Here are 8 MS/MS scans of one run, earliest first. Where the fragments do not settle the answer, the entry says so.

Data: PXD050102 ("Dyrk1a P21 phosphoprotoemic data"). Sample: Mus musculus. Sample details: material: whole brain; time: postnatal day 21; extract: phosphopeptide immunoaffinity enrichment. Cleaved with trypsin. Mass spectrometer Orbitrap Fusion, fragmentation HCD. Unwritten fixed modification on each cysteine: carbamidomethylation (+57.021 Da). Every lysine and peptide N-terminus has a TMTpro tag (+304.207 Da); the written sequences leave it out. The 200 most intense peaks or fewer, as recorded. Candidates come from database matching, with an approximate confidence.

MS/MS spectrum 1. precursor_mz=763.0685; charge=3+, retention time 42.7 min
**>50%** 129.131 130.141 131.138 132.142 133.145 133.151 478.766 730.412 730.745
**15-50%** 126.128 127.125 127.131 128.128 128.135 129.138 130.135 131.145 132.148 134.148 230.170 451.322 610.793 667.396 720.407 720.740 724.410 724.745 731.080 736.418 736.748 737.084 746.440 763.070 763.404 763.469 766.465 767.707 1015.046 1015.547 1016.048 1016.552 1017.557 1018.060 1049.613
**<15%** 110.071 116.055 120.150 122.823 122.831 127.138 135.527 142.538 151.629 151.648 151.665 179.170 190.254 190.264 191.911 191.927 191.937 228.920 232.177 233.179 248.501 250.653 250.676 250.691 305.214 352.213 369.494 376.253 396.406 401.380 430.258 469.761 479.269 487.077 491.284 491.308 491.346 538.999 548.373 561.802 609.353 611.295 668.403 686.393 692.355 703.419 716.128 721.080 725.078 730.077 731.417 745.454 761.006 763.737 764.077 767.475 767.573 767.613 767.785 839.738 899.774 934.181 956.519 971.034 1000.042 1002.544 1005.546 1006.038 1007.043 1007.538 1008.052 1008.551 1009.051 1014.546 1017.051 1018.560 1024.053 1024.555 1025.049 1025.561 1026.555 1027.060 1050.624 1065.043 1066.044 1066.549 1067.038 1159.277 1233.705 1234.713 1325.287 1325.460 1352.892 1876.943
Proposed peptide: AGGGRPSS(ph)PSPSVVSEK
ID confidence: more likely than not, 80%
Could also be: AGGGRPS(ph)SPSPSVVSEK [less likely, 10%]
Positional isomers that this scan does not fully resolve.
Protein's organism: Mus musculus
Ion assignments for the first candidate: [(451.322, "y1"), (667.396, "y3"), (766.465, "y4"), (1049.613, "y7"), (1233.705, "y9"), (376.253, "b1"), (703.419, "b5"), (352.213, "b5++"), (686.393, "b5-NH3"), (956.519, "b8-H3PO4"), (478.766, "b8-H3PO4++"), (610.793, "b10-H2O++"), (730.412, "precursor-H3PO4+++"), (763.070, "precursor+++"), (305.214, "tag ion"), (126.128, "reporter ion"), (127.125, "reporter ion"), (127.131, "reporter ion"), (127.138, "reporter ion"), (128.128, "reporter ion"), (128.135, "reporter ion"), (129.131, "reporter ion"), (129.138, "reporter ion"), (130.135, "reporter ion"), (130.141, "reporter ion"), (131.138, "reporter ion"), (131.145, "reporter ion"), (132.142, "reporter ion"), (132.148, "reporter ion"), (133.145, "reporter ion"), (133.151, "reporter ion"), (134.148, "reporter ion"), (479.269, "b8-H3PO4++ iso1"), (611.295, "b10-H2O++ iso1"), (668.403, "y3 iso1"), (730.745, "precursor-H3PO4+++ iso1"), (731.080, "precursor-H3PO4+++ iso2"), (731.417, "precursor-H3PO4+++ iso3"), (763.404, "precursor+++ iso1"), (763.737, "precursor+++ iso2"), (764.077, "precursor+++ iso3"), (767.475, "y4 iso1"), (1050.624, "y7 iso1"), (1234.713, "y9 iso1")]

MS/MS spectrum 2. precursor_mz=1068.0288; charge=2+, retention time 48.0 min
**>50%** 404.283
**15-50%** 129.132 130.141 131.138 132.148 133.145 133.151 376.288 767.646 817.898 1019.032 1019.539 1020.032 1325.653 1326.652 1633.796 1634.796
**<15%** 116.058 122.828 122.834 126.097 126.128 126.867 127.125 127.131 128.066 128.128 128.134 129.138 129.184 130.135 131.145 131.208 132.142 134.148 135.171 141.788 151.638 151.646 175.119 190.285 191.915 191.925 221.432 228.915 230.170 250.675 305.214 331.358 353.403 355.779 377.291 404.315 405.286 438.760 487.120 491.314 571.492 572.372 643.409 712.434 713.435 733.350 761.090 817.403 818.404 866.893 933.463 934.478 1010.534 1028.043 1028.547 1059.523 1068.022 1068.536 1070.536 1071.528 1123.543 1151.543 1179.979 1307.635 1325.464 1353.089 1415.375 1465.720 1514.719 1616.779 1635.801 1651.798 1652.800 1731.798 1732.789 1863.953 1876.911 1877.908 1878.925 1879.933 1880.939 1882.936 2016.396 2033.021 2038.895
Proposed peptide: VPAAS(ph)PSAHSISASTPDR
ID confidence: highly likely, 90%
Could also be: none found
Precursor error: +2.3 ppm; Cleavages seen: 8 of 17; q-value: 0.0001; Protein's organism: Mus musculus; Order not fixed by the main ion series: P2-A3, P6-A8, S10-I11, S12-D17
Ion assignments: [(175.119, "y1"), (733.350, "y7"), (933.463, "y9"), (1070.536, "y10"), (1325.653, "y13"), (1731.798, "y17"), (404.283, "b1"), (572.372, "b3"), (643.409, "b4"), (1123.543, "y11-H2O"), (1307.635, "y13-H2O"), (1465.720, "y15-H3PO4"), (1633.796, "y17-H3PO4"), (817.403, "y17-H3PO4++"), (712.434, "b5-H3PO4"), (376.288, "a1"), (1019.032, "precursor-H3PO4++"), (1059.523, "precursor-NH3++"), (1068.022, "precursor++"), (305.214, "tag ion"), (126.128, "reporter ion"), (127.125, "reporter ion"), (127.131, "reporter ion"), (128.128, "reporter ion"), (128.134, "reporter ion"), (129.132, "reporter ion"), (129.138, "reporter ion"), (130.135, "reporter ion"), (130.141, "reporter ion"), (131.138, "reporter ion"), (131.145, "reporter ion"), (132.142, "reporter ion"), (132.148, "reporter ion"), (133.145, "reporter ion"), (133.151, "reporter ion"), (134.148, "reporter ion"), (377.291, "a1 iso1"), (405.286, "b1 iso1"), (713.435, "b5-H3PO4 iso1"), (817.898, "y17-H3PO4++ iso1"), (818.404, "y17-H3PO4++ iso2"), (1019.539, "precursor-H3PO4++ iso1"), (1020.032, "precursor-H3PO4++ iso2"), (1326.652, "y13 iso1"), (1634.796, "y17-H3PO4 iso1"), (1635.801, "y17-H3PO4 iso2"), (1732.789, "y17 iso1")]

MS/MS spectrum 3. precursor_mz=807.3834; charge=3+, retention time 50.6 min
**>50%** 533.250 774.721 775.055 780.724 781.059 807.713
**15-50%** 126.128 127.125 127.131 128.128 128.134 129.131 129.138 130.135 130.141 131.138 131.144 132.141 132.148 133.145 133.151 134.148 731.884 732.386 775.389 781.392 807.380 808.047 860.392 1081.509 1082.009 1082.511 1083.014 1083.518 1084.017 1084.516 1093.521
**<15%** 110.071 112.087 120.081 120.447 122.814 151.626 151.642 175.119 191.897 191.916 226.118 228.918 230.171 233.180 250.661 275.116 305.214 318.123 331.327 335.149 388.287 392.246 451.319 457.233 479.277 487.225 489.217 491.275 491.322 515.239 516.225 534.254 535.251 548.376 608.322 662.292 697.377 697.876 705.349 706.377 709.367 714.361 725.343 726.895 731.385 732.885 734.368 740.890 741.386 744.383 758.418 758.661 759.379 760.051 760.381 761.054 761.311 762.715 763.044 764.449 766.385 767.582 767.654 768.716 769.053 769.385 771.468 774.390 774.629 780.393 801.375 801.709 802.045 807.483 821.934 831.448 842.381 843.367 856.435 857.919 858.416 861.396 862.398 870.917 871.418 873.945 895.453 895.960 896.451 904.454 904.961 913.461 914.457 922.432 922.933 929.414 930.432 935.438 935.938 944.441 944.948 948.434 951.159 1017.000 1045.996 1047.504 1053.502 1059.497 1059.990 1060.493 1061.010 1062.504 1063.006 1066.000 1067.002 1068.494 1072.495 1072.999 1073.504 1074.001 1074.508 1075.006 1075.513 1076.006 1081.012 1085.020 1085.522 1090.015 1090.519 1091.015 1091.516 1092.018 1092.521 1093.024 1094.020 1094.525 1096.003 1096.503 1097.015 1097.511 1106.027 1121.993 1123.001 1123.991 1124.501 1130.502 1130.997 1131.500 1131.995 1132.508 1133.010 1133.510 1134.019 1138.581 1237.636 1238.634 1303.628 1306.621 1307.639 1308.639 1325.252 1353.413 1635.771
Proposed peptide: SSETFGPAGVRS(ph)PTEPTCR
ID confidence: almost certain, 99%
Could also be: none found
Precursor error: +5.0 ppm; Cleavages seen: 14 of 18; Protein's organism: Mus musculus; Order not fixed by the main ion series: P7-G9, P13-T14, P16-T17
Ion assignments: [(175.119, "y1"), (335.149, "y2"), (533.250, "y4"), (662.292, "y5"), (860.392, "y7"), (392.246, "b1"), (479.277, "b2"), (608.322, "b3"), (709.367, "b4"), (856.435, "b5"), (913.461, "b6"), (1138.581, "b9"), (1237.636, "b10"), (697.377, "b11++"), (944.441, "b15++"), (318.123, "y2-NH3"), (515.239, "y4-H2O"), (516.225, "y4-NH3"), (842.381, "y7-H2O"), (843.367, "y7-NH3"), (929.414, "y8-H3PO4"), (705.349, "y13-H3PO4++"), (857.919, "y16-H3PO4++"), (922.432, "y17-H3PO4++"), (895.453, "b6-H2O"), (731.884, "b12-H3PO4++"), (870.917, "b14-H2O++"), (935.438, "b15-H2O++"), (774.721, "precursor-H3PO4+++"), (801.375, "precursor-H2O+++"), (807.380, "precursor+++"), (226.118, "internal GPA"), (112.087, "R-NH3 immonium"), (120.081, "F immonium"), (305.214, "tag ion"), (126.128, "reporter ion"), (127.125, "reporter ion"), (127.131, "reporter ion"), (128.128, "reporter ion"), (128.134, "reporter ion"), (129.131, "reporter ion"), (129.138, "reporter ion"), (130.135, "reporter ion"), (130.141, "reporter ion"), (131.138, "reporter ion"), (131.144, "reporter ion"), (132.141, "reporter ion"), (132.148, "reporter ion"), (133.145, "reporter ion"), (133.151, "reporter ion"), (134.148, "reporter ion"), (534.254, "y4 iso1"), (697.876, "b11++ iso1"), (732.386, "b12-H3PO4++ iso1"), (732.885, "b12-H3PO4++ iso2"), (775.055, "precursor-H3PO4+++ iso1"), (775.389, "precursor-H3PO4+++ iso2"), (801.709, "precursor-H2O+++ iso1"), (802.045, "precursor-H2O+++ iso2"), (807.713, "precursor+++ iso1"), (808.047, "precursor+++ iso2"), (858.416, "y16-H3PO4++ iso1"), (861.396, "y7 iso1"), (862.398, "y7 iso2"), (871.418, "b14-H2O++ iso1"), (896.451, "b6-H2O iso1"), (914.457, "b6 iso1"), (922.933, "y17-H3PO4++ iso1"), (935.938, "b15-H2O++ iso1"), (944.948, "b15++ iso1"), (1238.634, "b10 iso1")]

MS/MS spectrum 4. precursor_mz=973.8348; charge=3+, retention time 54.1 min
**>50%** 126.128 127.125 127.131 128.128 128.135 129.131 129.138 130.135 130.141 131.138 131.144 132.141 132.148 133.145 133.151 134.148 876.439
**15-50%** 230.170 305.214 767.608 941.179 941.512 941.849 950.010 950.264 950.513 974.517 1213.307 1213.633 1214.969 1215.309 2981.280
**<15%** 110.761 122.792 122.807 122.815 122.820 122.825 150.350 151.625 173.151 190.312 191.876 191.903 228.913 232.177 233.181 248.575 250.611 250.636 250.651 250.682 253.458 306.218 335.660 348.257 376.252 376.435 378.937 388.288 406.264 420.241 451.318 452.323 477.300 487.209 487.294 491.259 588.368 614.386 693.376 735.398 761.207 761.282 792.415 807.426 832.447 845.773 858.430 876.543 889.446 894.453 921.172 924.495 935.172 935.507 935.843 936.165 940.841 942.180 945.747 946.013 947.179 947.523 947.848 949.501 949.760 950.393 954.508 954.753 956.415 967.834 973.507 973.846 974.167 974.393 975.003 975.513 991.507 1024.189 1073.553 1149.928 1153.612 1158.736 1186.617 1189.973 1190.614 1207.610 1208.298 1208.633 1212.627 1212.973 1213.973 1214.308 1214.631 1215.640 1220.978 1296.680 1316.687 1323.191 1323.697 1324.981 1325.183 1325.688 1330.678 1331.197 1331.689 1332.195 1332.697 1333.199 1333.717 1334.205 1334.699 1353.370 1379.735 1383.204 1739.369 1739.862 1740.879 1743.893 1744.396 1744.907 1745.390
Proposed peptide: TNSQGQASQS(ph)LEEEKYK
ID confidence: about even, 50%
Could also be: TNSQGQAS(ph)QSLEEEKYK [about even, 40%]
Positional isomers that this scan does not fully resolve.
Protein's organism: Mus musculus
Ion assignments for the first candidate: [(451.318, "y1"), (614.386, "y2"), (588.368, "y4++"), (406.264, "b1"), (735.398, "b4"), (792.415, "b5"), (991.507, "b7"), (941.179, "precursor-H3PO4+++"), (967.834, "precursor-H2O+++"), (305.214, "tag ion"), (126.128, "reporter ion"), (127.125, "reporter ion"), (127.131, "reporter ion"), (128.128, "reporter ion"), (128.135, "reporter ion"), (129.131, "reporter ion"), (129.138, "reporter ion"), (130.135, "reporter ion"), (130.141, "reporter ion"), (131.138, "reporter ion"), (131.144, "reporter ion"), (132.141, "reporter ion"), (132.148, "reporter ion"), (133.145, "reporter ion"), (133.151, "reporter ion"), (134.148, "reporter ion"), (306.218, "tag ion iso1"), (452.323, "y1 iso1"), (941.512, "precursor-H3PO4+++ iso1"), (941.849, "precursor-H3PO4+++ iso2"), (942.180, "precursor-H3PO4+++ iso3")]

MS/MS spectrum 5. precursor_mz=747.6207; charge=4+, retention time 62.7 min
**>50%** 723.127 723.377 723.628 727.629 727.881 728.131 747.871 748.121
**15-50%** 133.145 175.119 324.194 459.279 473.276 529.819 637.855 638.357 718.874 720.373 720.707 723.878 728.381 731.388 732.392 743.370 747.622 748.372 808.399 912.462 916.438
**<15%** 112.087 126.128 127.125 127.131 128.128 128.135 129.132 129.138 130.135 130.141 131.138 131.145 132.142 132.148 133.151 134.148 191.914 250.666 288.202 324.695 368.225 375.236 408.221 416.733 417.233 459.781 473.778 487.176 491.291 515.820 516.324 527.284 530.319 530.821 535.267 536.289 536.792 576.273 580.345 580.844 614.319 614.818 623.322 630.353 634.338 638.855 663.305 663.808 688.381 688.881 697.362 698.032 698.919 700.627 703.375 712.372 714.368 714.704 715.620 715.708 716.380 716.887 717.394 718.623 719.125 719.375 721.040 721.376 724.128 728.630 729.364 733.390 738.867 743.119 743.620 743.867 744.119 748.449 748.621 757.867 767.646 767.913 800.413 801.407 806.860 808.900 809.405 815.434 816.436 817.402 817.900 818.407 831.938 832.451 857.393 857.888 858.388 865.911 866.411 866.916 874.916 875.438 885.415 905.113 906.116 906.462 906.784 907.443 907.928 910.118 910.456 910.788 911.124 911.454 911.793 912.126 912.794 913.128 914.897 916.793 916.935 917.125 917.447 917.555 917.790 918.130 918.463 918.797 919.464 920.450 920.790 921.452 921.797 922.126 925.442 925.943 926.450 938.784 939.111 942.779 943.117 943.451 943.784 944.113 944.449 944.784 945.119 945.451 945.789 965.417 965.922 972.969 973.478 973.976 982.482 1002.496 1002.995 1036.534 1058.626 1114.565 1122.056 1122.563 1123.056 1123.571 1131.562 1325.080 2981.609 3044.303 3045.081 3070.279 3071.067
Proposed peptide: RADANLLTDTGTESSPRS(ph)PVCSLR
ID confidence: almost certain, 98%
Could also be: none found
Precursor error: +1.1 ppm; Cleavages seen: 17 of 23; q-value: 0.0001; Protein's organism: Mus musculus; Order not fixed by the main ion series: R1-D3, A4-N5, T12-E13, P16-R17
Ion assignments: [(175.119, "y1"), (288.202, "y2"), (375.236, "y3"), (535.267, "y4"), (634.338, "y5"), (731.388, "y6"), (576.273, "y9++"), (663.305, "y11++"), (806.860, "y14++"), (857.393, "y15++"), (914.897, "y16++"), (965.417, "y17++"), (324.194, "b3++"), (832.451, "b5"), (416.733, "b5++"), (473.276, "b6++"), (1058.626, "b7"), (529.819, "b7++"), (580.345, "b8++"), (637.855, "b9++"), (688.381, "b10++"), (716.887, "b11++"), (831.938, "b13++"), (697.362, "b17+++"), (714.368, "y6-NH3"), (800.413, "y7-H3PO4"), (527.284, "y9-H3PO4++"), (614.319, "y11-H3PO4++"), (729.364, "y13-H3PO4++"), (757.867, "y14-H3PO4++"), (808.399, "y15-H3PO4++"), (865.911, "y16-H3PO4++"), (916.438, "y17-H3PO4++"), (972.969, "y18-H3PO4++"), (1122.056, "y21-H3PO4++"), (630.353, "b3-NH3"), (815.434, "b5-NH3"), (408.221, "b5-NH3++"), (910.456, "b15-NH3++"), (1036.534, "b17-H2O++"), (723.127, "precursor-H3PO4++++"), (743.119, "precursor-H2O++++"), (743.370, "precursor-NH3++++"), (747.622, "precursor++++"), (112.087, "R-NH3 immonium"), (126.128, "reporter ion"), (127.125, "reporter ion"), (127.131, "reporter ion"), (128.128, "reporter ion"), (128.135, "reporter ion"), (129.132, "reporter ion"), (129.138, "reporter ion"), (130.135, "reporter ion"), (130.141, "reporter ion"), (131.138, "reporter ion"), (131.145, "reporter ion"), (132.142, "reporter ion"), (132.148, "reporter ion"), (133.145, "reporter ion"), (133.151, "reporter ion"), (134.148, "reporter ion"), (324.695, "b3++ iso1"), (417.233, "b5++ iso1"), (473.778, "b6++ iso1"), (530.319, "b7++ iso1"), (530.821, "b7++ iso2"), (580.844, "b8++ iso1"), (614.818, "y11-H3PO4++ iso1"), (638.357, "b9++ iso1"), (638.855, "b9++ iso2"), (663.808, "y11++ iso1"), (688.881, "b10++ iso1"), (717.394, "b11++ iso1"), (723.377, "precursor-H3PO4++++ iso1"), (723.628, "precursor-H3PO4++++ iso2"), (723.878, "precursor-H3PO4++++ iso3"), (732.392, "y6 iso1"), (733.390, "y6 iso2"), (743.620, "precursor-NH3++++ iso1"), (743.867, "precursor-NH3++++ iso2"), (744.119, "precursor-NH3++++ iso3"), (747.871, "precursor++++ iso1"), (748.121, "precursor++++ iso2"), (748.372, "precursor++++ iso3"), (808.900, "y15-H3PO4++ iso1"), (809.405, "y15-H3PO4++ iso2"), (816.436, "b5-NH3 iso1"), (857.888, "y15++ iso1"), (858.388, "y15++ iso2"), (866.411, "y16-H3PO4++ iso1"), (866.916, "y16-H3PO4++ iso2"), (916.935, "y17-H3PO4++ iso1"), (965.922, "y17++ iso1"), (973.478, "y18-H3PO4++ iso1"), (973.976, "y18-H3PO4++ iso2"), (1122.563, "y21-H3PO4++ iso1"), (1123.056, "y21-H3PO4++ iso2")]

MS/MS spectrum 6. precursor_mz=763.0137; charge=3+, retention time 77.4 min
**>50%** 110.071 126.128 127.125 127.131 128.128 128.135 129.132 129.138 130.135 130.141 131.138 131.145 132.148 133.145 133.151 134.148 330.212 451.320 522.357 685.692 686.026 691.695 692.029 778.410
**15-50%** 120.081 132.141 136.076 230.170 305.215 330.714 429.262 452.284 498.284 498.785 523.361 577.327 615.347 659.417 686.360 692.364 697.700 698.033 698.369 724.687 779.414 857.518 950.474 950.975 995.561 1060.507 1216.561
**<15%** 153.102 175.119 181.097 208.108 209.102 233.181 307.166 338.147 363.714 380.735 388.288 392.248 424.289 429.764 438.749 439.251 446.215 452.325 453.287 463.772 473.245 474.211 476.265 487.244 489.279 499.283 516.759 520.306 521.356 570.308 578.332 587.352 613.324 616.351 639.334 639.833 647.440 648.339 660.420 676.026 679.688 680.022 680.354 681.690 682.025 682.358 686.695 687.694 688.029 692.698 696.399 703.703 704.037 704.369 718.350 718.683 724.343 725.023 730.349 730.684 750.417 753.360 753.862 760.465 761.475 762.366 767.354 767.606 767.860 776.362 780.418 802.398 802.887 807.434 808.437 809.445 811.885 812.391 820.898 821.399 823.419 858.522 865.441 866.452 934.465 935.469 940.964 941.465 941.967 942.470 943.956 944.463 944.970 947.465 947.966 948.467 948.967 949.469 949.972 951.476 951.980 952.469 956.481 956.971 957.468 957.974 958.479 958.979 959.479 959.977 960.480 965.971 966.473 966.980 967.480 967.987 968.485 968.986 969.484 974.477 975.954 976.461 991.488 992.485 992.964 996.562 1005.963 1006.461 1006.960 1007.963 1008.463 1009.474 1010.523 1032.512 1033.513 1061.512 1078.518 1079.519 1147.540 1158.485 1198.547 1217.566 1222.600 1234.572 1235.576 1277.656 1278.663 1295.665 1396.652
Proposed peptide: FYYSSGSS(ph)S(ph)PTHAK
ID confidence: less likely, 35%
Could also be: FYYSS(ph)GSSS(ph)PTHAK [less likely, 30%]; FYYSSGS(ph)SS(ph)PTHAK [less likely, 25%]
Positional isomers that this scan does not fully resolve.
Protein's organism: Mus musculus
Ion assignments for the first candidate: [(451.320, "y1"), (522.357, "y2"), (659.417, "y3"), (330.212, "y3++"), (760.465, "y4"), (380.735, "y4++"), (857.518, "y5"), (429.262, "y5++"), (452.284, "b1"), (615.347, "b2"), (778.410, "b3"), (865.441, "b4"), (463.772, "y6-H3PO4++"), (934.465, "b5-H2O"), (991.488, "b6-H2O"), (1078.518, "b7-H2O"), (424.289, "a1"), (587.352, "a2"), (750.417, "a3"), (209.102, "internal HA"), (110.071, "H immonium"), (120.081, "F immonium"), (136.076, "Y immonium"), (305.215, "tag ion"), (126.128, "reporter ion"), (127.125, "reporter ion"), (127.131, "reporter ion"), (128.128, "reporter ion"), (128.135, "reporter ion"), (129.132, "reporter ion"), (129.138, "reporter ion"), (130.135, "reporter ion"), (130.141, "reporter ion"), (131.138, "reporter ion"), (131.145, "reporter ion"), (132.141, "reporter ion"), (132.148, "reporter ion"), (133.145, "reporter ion"), (133.151, "reporter ion"), (134.148, "reporter ion"), (330.714, "y3++ iso1"), (429.764, "y5++ iso1"), (452.325, "y1 iso1"), (453.287, "b1 iso1"), (523.361, "y2 iso1"), (616.351, "b2 iso1"), (660.420, "y3 iso1"), (761.475, "y4 iso1"), (779.414, "b3 iso1"), (780.418, "b3 iso2"), (858.522, "y5 iso1"), (866.452, "b4 iso1"), (935.469, "b5-H2O iso1"), (992.485, "b6-H2O iso1"), (1079.519, "b7-H2O iso1")]

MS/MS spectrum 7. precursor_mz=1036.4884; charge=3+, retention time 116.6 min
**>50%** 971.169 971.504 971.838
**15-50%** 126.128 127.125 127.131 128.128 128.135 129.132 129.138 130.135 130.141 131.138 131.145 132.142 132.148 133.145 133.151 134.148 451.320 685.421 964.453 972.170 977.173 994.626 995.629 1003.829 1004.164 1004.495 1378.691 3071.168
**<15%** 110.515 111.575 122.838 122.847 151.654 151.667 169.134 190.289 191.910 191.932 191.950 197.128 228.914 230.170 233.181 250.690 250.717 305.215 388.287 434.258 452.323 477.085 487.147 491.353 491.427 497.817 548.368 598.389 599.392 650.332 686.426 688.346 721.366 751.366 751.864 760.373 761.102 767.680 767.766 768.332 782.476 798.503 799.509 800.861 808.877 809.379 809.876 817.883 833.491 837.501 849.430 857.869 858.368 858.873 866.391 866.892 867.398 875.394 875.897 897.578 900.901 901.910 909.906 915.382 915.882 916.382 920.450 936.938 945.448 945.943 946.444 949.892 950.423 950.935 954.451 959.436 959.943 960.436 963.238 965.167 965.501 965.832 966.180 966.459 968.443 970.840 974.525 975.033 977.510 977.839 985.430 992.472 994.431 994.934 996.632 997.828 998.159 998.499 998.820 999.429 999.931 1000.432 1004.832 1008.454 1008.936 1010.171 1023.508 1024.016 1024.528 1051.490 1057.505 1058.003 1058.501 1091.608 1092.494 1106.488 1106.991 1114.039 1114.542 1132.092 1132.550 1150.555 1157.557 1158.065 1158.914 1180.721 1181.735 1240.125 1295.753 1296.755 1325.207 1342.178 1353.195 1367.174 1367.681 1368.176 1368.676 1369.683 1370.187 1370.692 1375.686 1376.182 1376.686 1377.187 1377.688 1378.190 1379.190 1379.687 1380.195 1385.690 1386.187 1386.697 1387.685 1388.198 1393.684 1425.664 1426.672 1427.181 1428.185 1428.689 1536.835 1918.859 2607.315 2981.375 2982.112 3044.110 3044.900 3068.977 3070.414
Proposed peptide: ESEAQDSVS(ph)RGS(ph)DDSVPVISFK
ID confidence: highly likely, 95%
Could also be: none found
Precursor error: +1.3 ppm; Cleavages seen: 15 of 21; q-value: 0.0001; Protein's organism: Mus musculus; Order not fixed by the main ion series: S2-E3, S9-D13, S15-V16
Ion assignments: [(451.320, "y1"), (598.389, "y2"), (685.421, "y3"), (798.503, "y4"), (897.578, "y5"), (994.626, "y6"), (497.817, "y6++"), (1180.721, "y8"), (1295.753, "y9"), (434.258, "b1"), (650.332, "b3"), (721.366, "b4"), (849.430, "b5"), (964.453, "b6"), (1051.490, "b7"), (1150.555, "b8"), (1536.835, "y12-H3PO4"), (1023.508, "y16-H3PO4++"), (1132.550, "b8-H2O"), (1375.686, "b10-H3PO4"), (688.346, "b10-H3PO4++"), (857.869, "b13-H3PO4++"), (915.382, "b14-H3PO4++"), (1106.488, "b18-H3PO4++"), (1003.829, "precursor-H3PO4+++"), (305.215, "tag ion"), (126.128, "reporter ion"), (127.125, "reporter ion"), (127.131, "reporter ion"), (128.128, "reporter ion"), (128.135, "reporter ion"), (129.132, "reporter ion"), (129.138, "reporter ion"), (130.135, "reporter ion"), (130.141, "reporter ion"), (131.138, "reporter ion"), (131.145, "reporter ion"), (132.142, "reporter ion"), (132.148, "reporter ion"), (133.145, "reporter ion"), (133.151, "reporter ion"), (134.148, "reporter ion"), (452.323, "y1 iso1"), (599.392, "y2 iso1"), (686.426, "y3 iso1"), (799.509, "y4 iso1"), (858.368, "b13-H3PO4++ iso1"), (858.873, "b13-H3PO4++ iso2"), (915.882, "b14-H3PO4++ iso1"), (916.382, "b14-H3PO4++ iso2"), (995.629, "y6 iso1"), (996.632, "y6 iso2"), (1004.164, "precursor-H3PO4+++ iso1"), (1004.495, "precursor-H3PO4+++ iso2"), (1004.832, "precursor-H3PO4+++ iso3"), (1024.016, "y16-H3PO4++ iso1"), (1106.991, "b18-H3PO4++ iso1"), (1296.755, "y9 iso1")]

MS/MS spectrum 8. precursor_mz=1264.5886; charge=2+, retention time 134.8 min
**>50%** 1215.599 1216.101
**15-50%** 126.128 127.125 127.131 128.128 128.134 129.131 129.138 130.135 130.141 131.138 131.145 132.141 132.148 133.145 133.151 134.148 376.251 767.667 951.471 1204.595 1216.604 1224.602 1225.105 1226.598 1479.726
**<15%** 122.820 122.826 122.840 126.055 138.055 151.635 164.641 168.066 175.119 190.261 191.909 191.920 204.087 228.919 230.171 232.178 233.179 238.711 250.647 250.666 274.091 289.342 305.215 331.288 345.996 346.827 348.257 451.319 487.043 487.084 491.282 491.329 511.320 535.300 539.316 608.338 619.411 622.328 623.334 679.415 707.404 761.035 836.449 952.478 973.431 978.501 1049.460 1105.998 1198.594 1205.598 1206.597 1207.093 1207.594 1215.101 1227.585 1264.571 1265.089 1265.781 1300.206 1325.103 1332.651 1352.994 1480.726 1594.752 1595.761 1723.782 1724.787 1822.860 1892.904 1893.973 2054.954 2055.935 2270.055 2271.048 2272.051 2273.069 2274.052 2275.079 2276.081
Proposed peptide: AYS(ph)VEDFQPENLESGGVFR
ID confidence: almost certain, 99%
Could also be: none found
Precursor error: +1.3 ppm; Cleavages seen: 12 of 18; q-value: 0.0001; Protein's organism: Mus musculus; Order not fixed by the main ion series: P9-E10, N11-E13, G15-F18
Ion assignments: [(175.119, "y1"), (535.300, "y5"), (622.328, "y6"), (978.501, "y9"), (1204.595, "y11"), (1332.651, "y12"), (1479.726, "y13"), (1594.752, "y14"), (1723.782, "y15"), (1822.860, "y16"), (376.251, "b1"), (539.316, "b2"), (1049.460, "b6"), (2054.954, "y18-H3PO4"), (608.338, "b3-H3PO4"), (707.404, "b4-H3PO4"), (836.449, "b5-H3PO4"), (951.471, "b6-H3PO4"), (1226.598, "b8-H3PO4"), (348.257, "a1"), (511.320, "a2"), (1215.599, "precursor-H3PO4++"), (305.215, "tag ion"), (126.128, "reporter ion"), (127.125, "reporter ion"), (127.131, "reporter ion"), (128.128, "reporter ion"), (128.134, "reporter ion"), (129.131, "reporter ion"), (129.138, "reporter ion"), (130.135, "reporter ion"), (130.141, "reporter ion"), (131.138, "reporter ion"), (131.145, "reporter ion"), (132.141, "reporter ion"), (132.148, "reporter ion"), (133.145, "reporter ion"), (133.151, "reporter ion"), (134.148, "reporter ion"), (623.334, "y6 iso1"), (952.478, "b6-H3PO4 iso1"), (1205.598, "y11 iso1"), (1206.597, "y11 iso2"), (1207.594, "y11 iso3"), (1216.101, "precursor-H3PO4++ iso1"), (1216.604, "precursor-H3PO4++ iso2"), (1480.726, "y13 iso1"), (1595.761, "y14 iso1"), (1724.787, "y15 iso1")]